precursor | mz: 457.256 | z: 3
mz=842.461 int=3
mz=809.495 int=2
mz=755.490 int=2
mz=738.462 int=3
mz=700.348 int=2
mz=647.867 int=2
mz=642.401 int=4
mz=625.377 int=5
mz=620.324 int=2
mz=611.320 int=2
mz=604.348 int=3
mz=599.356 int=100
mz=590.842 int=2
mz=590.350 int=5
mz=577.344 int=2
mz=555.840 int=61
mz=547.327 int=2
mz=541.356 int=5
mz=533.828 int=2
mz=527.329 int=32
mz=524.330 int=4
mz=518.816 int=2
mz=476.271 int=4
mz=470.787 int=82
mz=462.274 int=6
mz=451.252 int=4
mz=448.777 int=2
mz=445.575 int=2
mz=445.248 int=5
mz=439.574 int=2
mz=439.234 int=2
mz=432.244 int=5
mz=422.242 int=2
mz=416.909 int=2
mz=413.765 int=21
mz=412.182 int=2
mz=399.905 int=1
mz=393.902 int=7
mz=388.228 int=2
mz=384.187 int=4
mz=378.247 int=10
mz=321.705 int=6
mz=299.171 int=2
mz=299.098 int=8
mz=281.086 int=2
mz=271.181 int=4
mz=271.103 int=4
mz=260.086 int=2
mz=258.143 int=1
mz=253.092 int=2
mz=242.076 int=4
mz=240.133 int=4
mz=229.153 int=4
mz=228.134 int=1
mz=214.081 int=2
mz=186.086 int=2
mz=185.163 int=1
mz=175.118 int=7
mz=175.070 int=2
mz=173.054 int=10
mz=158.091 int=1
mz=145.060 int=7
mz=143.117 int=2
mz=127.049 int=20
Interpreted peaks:
175.118  y1
541.356  y4
271.181  y4²⁺
642.401  y5
321.705  y5²⁺
755.490  y6
378.247  y6²⁺
413.765  y7²⁺
470.787  y8²⁺
527.329  y9²⁺
555.840  y10²⁺
599.356  y11²⁺
399.905  y11³⁺
173.054  b2
260.086  b3
158.091  y1-NH3
524.330  y4-NH3
625.377  y5-NH3
738.462  y6-NH3
809.495  y7-NH3
462.274  y8-NH3²⁺
518.816  y9-NH3²⁺
547.327  y10-NH3²⁺
590.350  y11-H2O²⁺
590.842  y11-NH3²⁺
647.867  y12-H2O²⁺
242.076  b3-H2O
299.098  b4-H2O
412.182  b5-H2O
145.060  a2
451.252  precursor-H2O³⁺
186.086  int. NA
228.134  int. LN
240.133  int. SGL-H2O
258.143  int. SGL
299.171  int. LNA
Rank 1: GDSGLNAITPLRR
Confidence: secure
Molecular formula: C57H100N20O19
Intensity explained: 82%
Bonds covered: 9 of 12
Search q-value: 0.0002
Protein: Proteasome assembly chaperone 2 (FGENESH: predicted gene_6.285, A0A0K3CG00)
Protein positions: 133-145
Taxon: Rhodotorula toruloides
Precursor neutral mass: 1368.746 Da
Stretches of unproven order: G1-D2, P10-R12

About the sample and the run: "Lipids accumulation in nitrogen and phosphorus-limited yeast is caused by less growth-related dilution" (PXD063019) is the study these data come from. Species in the dataset: Yarrowia lipolytica and Rhodotorula toruloides. Cleavage enzyme: trypsin. The fragmentation method was HCD.